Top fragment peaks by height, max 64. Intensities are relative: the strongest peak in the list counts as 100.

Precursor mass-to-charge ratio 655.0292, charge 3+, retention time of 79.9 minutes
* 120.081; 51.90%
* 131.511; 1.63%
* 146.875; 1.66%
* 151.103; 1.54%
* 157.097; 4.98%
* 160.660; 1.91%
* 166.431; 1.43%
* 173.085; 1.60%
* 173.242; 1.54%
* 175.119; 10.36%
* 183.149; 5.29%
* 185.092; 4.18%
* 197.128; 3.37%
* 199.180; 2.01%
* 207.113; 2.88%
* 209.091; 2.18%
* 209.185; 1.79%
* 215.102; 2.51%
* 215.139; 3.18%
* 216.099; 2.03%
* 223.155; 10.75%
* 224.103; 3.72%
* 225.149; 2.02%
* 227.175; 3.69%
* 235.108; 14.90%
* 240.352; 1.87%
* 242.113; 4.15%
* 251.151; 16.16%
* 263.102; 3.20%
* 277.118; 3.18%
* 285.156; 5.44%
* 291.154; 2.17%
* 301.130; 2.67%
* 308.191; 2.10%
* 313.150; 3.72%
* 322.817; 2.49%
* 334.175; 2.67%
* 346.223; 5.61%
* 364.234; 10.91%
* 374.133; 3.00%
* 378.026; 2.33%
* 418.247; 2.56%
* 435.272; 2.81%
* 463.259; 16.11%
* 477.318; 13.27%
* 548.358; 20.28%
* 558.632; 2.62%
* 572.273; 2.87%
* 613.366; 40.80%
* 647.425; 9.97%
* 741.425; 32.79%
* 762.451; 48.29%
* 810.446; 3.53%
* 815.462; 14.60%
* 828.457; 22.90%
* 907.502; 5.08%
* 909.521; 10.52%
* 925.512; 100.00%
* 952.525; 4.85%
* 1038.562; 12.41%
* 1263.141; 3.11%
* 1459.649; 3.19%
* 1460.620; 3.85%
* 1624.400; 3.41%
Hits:
1. HLLLAVDFEPSGAPVIER | secure
Modifications: none
Calculated mass: 1962.0575 Da
Backbone bonds with an ion: 12 of 17
From protein: Universal stress protein (THSYN_19965, A0A2K8UBP2)
Position in protein: 8-25
Organism: Candidatus Thiodictyon
Labelled peaks:
ion	m/z
y1+	175.119
y5+	613.366
y7+	741.425
y8+	828.457
y9+	925.512
y9++	463.259
b2+	251.151
b3+	364.234
b4+	477.318
b5+	548.358
b6+	647.425
b7+	762.451
b8+	909.521
b9+	1038.562
y8-H2O+	810.446
y9-H2O+	907.502
b3-H2O+	346.223
a2+	223.155
PS-CO internal	157.097
PS internal	185.092
PV internal	197.128
LL-CO internal	199.180
VD internal	215.102
SGA internal	216.099
PSG-H2O internal	224.103
LL internal	227.175
DF-CO internal	235.108
PSG internal	242.113
DF internal	263.102
FE internal	277.118
PSGA internal	313.150
F immonium	120.081

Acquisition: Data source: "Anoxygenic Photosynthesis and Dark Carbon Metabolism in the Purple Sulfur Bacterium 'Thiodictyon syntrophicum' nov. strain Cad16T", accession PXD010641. The sample originates from Candidatus Thiodictyon syntrophicum str. Cad16. The sample: strain: Cad16T; genome: GCA_002813775.1; material: cells from in situ dialysis bag culture; medium: autotrophic Pfennig's medium II; setting: Lake Cadagno chemocline, in situ. The peptides result from digestion with trypsin. The spectra come from Q Exactive, and fragmentation was by HCD.